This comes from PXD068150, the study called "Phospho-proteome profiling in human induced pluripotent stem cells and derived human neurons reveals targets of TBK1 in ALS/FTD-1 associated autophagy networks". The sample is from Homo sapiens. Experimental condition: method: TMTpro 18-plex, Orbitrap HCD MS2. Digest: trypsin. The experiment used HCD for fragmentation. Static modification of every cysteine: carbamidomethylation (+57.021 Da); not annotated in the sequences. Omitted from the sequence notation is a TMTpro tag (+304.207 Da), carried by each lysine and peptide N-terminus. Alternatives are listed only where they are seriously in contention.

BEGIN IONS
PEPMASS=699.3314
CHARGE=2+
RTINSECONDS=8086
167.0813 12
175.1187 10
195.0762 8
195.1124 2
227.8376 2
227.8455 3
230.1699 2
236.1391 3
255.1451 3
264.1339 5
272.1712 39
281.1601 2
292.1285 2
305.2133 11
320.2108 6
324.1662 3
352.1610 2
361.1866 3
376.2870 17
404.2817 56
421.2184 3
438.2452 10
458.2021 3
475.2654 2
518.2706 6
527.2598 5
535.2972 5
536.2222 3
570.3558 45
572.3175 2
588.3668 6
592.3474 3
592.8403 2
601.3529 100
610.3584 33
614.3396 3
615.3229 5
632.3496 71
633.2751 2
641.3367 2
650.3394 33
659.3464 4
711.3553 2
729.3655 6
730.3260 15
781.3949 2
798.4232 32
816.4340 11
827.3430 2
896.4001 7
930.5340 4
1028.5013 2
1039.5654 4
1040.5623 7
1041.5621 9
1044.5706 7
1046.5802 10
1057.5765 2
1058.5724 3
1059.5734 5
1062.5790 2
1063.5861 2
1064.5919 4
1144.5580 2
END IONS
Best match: VPS(ph)PPPS(ph)PR (99%)
Mods: phosphorylation on S3 and phosphorylation on S7; Calculated monoisotopic mass: 1396.6478 Da; Precursor mass error: +0.3 ppm; Intensity explained: 49%; Taxon: Homo sapiens; Order not fixed by the main ion series: P2-S3, P6-S7
Marked peaks:
ion	m/z
y1	175.1187
internal-PP	195.1124
y2-NH3	255.1451
y2	272.1712
whole tag	305.2133
a1	376.2870
b1	404.2817
y4-H3PO4	438.2452
y5-H3PO4	535.2972
y4	536.2222
b3-H3PO4	570.3558
y6-H3PO4	632.3496
y5	633.2751
p-H3PO4^2	650.3394
y6	730.3260
y8-H3PO4	896.4001